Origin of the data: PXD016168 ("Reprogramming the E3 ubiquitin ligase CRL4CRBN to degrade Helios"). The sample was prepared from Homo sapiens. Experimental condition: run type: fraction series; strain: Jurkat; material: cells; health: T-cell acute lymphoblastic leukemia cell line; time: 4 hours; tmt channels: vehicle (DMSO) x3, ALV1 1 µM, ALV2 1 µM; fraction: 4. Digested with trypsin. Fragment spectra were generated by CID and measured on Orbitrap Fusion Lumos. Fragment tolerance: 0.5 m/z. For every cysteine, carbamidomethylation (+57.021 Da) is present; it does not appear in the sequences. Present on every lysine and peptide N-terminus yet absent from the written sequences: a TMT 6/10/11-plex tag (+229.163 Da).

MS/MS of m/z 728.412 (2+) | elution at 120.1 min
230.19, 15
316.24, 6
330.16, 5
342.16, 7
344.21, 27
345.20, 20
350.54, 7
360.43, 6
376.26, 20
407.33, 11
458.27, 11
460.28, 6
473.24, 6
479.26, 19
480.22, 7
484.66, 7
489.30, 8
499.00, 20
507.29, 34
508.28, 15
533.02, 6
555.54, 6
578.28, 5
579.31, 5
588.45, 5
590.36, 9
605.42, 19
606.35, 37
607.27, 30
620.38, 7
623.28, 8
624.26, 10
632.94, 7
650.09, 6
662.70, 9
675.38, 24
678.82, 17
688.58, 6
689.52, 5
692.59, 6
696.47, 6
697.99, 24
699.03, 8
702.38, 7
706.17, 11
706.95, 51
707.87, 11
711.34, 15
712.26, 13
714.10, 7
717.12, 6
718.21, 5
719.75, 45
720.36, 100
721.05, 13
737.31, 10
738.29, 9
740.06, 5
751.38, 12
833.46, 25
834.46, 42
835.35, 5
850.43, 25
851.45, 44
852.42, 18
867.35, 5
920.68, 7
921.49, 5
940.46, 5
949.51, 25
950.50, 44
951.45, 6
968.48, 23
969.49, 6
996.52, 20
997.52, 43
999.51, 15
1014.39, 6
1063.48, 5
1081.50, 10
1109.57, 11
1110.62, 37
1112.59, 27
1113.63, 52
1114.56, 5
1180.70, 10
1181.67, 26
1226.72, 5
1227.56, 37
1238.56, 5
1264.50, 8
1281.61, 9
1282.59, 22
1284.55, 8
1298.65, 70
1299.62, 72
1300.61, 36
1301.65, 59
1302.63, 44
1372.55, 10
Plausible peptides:
1) NYVLNYLATR | 0.99
Modifications: only the fixed ones
Elemental formula: C64[13C]4H107N16[15N]O18
Monoisotopic mass: 1454.8085 Da
Matched intensity: 23%
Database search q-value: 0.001
Protein match: Exportin-7 (XPO7, Q9UIA9)
Protein positions: 88-97
Taxon: Homo sapiens
Stretches of unproven order: none
Marked peaks: a1 at 316.24 | y3-NH3 at 330.16 | b1 at 344.21 | y4 at 460.28 | a2 at 479.26 | b2-H2O at 489.30 | b2 at 507.29 | b2 M+1 at 508.28 | a3 at 578.28 | b3-H2O at 588.45 | b3 at 606.35 | y5 at 623.28 | b4-NH3 at 702.38 | parent-H2O²⁺ at 719.75 | y6 at 737.31 | b5 at 833.46 | y7 at 850.43 | y8 at 949.51 | a6 at 968.48 | b6 at 996.52 | b7 at 1109.57 | y9 at 1112.59 | b8 at 1180.70 | b9 at 1281.61